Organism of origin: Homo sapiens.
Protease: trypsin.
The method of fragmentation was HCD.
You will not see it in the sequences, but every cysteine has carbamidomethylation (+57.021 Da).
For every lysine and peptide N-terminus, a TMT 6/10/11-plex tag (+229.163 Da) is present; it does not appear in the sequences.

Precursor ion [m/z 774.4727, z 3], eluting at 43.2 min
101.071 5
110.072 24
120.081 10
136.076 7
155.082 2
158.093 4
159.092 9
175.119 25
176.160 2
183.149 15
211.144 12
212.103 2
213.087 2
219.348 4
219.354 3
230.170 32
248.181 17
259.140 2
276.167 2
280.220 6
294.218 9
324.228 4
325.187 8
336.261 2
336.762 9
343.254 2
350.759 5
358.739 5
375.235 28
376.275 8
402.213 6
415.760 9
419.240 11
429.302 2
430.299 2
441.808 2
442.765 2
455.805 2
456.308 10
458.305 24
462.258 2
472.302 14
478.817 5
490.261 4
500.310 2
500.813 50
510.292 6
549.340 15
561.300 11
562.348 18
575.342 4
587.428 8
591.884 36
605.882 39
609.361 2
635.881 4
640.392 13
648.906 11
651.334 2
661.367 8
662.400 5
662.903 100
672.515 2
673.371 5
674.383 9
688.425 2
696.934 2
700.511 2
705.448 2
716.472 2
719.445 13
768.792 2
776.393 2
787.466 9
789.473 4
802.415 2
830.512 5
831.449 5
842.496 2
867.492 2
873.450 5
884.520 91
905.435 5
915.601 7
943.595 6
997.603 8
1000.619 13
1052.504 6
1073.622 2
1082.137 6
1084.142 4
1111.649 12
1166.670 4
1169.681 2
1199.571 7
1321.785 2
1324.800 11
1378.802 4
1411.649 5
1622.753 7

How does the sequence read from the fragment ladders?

For precursor m/z 774.4727 and charge 3+: neutral mass 2320.396 Da.

Reading from the C-terminal end, the y series starts at water plus a proton (19.018):
y1 175.119: +156.101 = R
y2 276.167: +101.048 = T
y3 375.235: +99.068 = V
y4 490.261: +115.026 = D
y5 561.300: +71.039 = A
y6 674.383: +113.083 = L/I
y7 787.466: +113.083 = L/I
y8 884.520: +97.054 = P
y9 997.603: +113.083 = L/I
y10 1111.649: +114.046 = N
y12 1321.785: +210.136 = a gap that may be L/I + P (this step gives no order)
y13 1378.802: +57.017 = G
Between the last y ion and the whole peptide (MH+): 942.60 = a gap, left open

Starting from a proton (1.007), the b series reads from the N-terminus:
b1 587.428: +586.421 = K(+229.16) with the terminal +229.16
b2 716.472: +129.044 = E
b 830.512: +114.040 = perhaps N, or G + G
b 943.595: +113.083 = L/I
b 1000.619: +57.024 = G
b 1324.800: +324.181 = a gap, left open

Partial sequence: KE{114.040}LG{210.136}NLPLLADVTR. Mass does not tell L from I, so L stands for either.

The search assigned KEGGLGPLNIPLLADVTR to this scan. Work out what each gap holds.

114.040 = GG (calculated 114.043)
210.136 = PL (calculated 210.137)
Calculated mass 2320.388 Da; observed 2320.396 Da.

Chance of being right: 0.99
Explained peaks: 155.08 is GP internal, 158.09 is y1-NH3, 175.12 is y1, 183.15 is PL-CO internal, 211.14 is PL internal, 230.17 is whole tag, 259.14 is y2-NH3, 276.17 is y2, 294.22 is b1²⁺, 324.23 is IPL internal, 325.19 is PLN internal, 358.74 is b2²⁺, 375.24 is y3, 415.76 is b4²⁺, 442.77 is y8²⁺, 472.30 is b5²⁺, 490.26 is y4, 500.81 is b6²⁺, 510.29 is PLLAD internal, 549.34 is b7²⁺, 561.30 is y5, 587.43 is b1, 605.88 is b8²⁺, 609.36 is PLLADV internal, 662.90 is b9²⁺, 674.38 is y6, 716.47 is b2, 719.45 is b10²⁺, 768.79 is prec-NH3³⁺, 787.47 is y7, 830.51 is b4, 867.49 is y8-NH3, 884.52 is y8, 915.60 is a5, 943.60 is b5, 997.60 is y9, 1000.62 is b6, 1111.65 is y10, 1321.79 is y12, 1324.80 is b9, 1378.80 is y13
Apparently also in the isolation window: KIPNPDFFEDLEPFR, 3+, precursor 774.76. Ions: 419.24 is y3, 661.37 is y5, 700.51 is b2, 776.39 is y6, 905.44 is y7, 1052.50 is y8, 1199.57 is y9, 1411.65 is y11, 1622.75 is y13